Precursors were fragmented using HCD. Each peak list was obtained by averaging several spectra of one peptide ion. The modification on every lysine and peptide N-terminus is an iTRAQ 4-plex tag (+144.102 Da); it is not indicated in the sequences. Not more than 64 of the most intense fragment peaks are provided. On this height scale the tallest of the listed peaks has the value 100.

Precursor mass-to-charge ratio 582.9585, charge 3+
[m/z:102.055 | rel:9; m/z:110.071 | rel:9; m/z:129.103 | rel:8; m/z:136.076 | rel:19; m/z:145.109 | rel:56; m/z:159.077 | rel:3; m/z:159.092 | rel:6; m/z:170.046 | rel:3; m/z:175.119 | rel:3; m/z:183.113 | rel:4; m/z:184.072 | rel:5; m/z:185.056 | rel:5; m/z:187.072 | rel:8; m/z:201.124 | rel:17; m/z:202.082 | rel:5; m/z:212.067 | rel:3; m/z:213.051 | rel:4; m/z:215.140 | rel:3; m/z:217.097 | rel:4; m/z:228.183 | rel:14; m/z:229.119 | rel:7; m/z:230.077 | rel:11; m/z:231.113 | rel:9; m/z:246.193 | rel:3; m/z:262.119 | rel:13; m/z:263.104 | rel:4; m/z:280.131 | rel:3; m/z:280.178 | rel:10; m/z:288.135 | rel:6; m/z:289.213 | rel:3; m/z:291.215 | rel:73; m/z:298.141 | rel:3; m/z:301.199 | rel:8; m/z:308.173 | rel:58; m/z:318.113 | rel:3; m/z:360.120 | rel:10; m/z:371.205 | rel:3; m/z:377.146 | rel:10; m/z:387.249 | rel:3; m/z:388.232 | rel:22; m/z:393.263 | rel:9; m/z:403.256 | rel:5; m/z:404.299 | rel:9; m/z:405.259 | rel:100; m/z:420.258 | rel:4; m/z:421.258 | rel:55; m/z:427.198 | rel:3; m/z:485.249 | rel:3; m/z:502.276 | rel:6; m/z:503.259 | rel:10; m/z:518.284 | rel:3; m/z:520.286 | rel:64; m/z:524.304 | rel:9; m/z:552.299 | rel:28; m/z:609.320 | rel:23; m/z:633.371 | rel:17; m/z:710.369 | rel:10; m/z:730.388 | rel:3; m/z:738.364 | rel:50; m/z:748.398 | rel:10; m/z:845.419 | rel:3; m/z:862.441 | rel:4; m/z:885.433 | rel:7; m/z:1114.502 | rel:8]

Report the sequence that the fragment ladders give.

The precursor ion at m/z 582.9585 carries charge 3+, so its neutral mass is 1745.854 Da.

y series, reading in from the C-terminus, initial value water plus a proton (19.018):
y1 291.215: +272.197 = K(+144.10)
y2 405.259: +114.044 = N
y3 520.286: +115.027 = D
y4 633.371: +113.085 = L/I
y5 748.398: +115.027 = D
y6 862.441: +114.043 = N
MH+ exceeds the last y ion by 884.42, corresponding to unidentified residues

b series, N-terminal residue first, counted from a proton (1.007):
b1 308.173: +307.166 = Y with the terminal +144.10
b2 421.258: +113.085 = L/I
b3 552.299: +131.041 = M
b4 609.320: +57.021 = G
b5 738.364: +129.044 = E
b6 885.433: +147.069 = F
b8 1114.502: +229.069 = tentatively D + N, order unknown

Peptide: YIMGEFNDLDNK | calculated mass: 1745.854 Da. Note that the steps do not separate L from I.

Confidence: 99%
Annotated peaks: imm. E = 102.055, imm. Y = 136.076, cleaved tag = 145.109, GE-CO internal = 159.077, GE internal = 187.072, DL-CO internal = 201.124, ND-CO internal = 202.082, DL internal = 229.119, ND internal = 230.077, FN internal = 262.119, a1+ = 280.178, y1+ = 291.215, b1+ = 308.173, MGE internal = 318.113, FND internal = 377.146, y2-H2O+ = 387.249, y2-NH3+ = 388.232, a2+ = 393.263, y2+ = 405.259, b2+ = 421.258, y3-H2O+ = 502.276, y3-NH3+ = 503.259, y3+ = 520.286, a3+ = 524.304, b3+ = 552.299, b4+ = 609.320, y4+ = 633.371, a5+ = 710.369, y5-H2O+ = 730.388, b5+ = 738.364, y5+ = 748.398, y6-NH3+ = 845.419, y6+ = 862.441, b6+ = 885.433, b8+ = 1114.502